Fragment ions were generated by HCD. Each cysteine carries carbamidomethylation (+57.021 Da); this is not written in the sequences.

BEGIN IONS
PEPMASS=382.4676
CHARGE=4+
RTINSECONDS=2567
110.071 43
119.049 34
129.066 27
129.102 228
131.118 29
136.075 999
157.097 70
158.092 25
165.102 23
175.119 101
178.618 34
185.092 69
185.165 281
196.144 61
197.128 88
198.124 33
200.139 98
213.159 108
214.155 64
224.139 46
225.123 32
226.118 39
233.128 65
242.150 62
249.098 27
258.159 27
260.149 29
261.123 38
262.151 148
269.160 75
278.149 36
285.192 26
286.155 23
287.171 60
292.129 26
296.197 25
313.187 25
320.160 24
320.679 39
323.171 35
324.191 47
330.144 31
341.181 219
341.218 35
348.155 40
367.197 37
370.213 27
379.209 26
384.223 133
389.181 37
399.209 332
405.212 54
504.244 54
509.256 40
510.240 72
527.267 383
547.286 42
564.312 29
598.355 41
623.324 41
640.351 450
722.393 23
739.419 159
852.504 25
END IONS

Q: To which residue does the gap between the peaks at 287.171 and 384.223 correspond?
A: The gap comes to 97.052. The residue that fits is proline (P), residue mass 97.053.

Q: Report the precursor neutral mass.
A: (m/z − 1.00728) × 4 = 1525.841 Da.

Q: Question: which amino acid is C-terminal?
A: Arginine (R)

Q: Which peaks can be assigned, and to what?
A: Imm-H 110.07; Imm-Y 136.08; int SP-CO 157.10; y1-NH3 158.09; y1 175.12; int SP 185.09; int LV-CO 185.17; b2 200.14; int LV 213.16; int QL-CO 214.16; int PY-CO 233.13; int QL 242.15; int PY 261.12; y2 262.15; b3-H2O 269.16; b3 287.17; int YQ 292.13; int KSP 313.19; y5^2+ 320.68; int SPY-H2O 330.14; int QLV 341.22; int SPY 348.16; b4-NH3 367.20; y6^2+ 370.21; int LQH 379.21; b4 384.22; int PYQ 389.18; y3 399.21; int YQL 405.21; y4-H2O 509.26; y4-NH3 510.24; y4 527.27; b5 547.29; y5-NH3 623.32; y5 640.35; y6-NH3 722.39; y6 739.42; y7 852.50

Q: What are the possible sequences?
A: AKSPYQLVLQHSR
Confidence: 0.99

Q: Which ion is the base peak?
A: m/z 136.075 is due to Imm-Y, that is, the immonium ion of tyrosine.

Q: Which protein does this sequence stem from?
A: Transforming growth factor-beta-induced protein ig-h3 (TGFBI, Q15582), residues 26 to 38.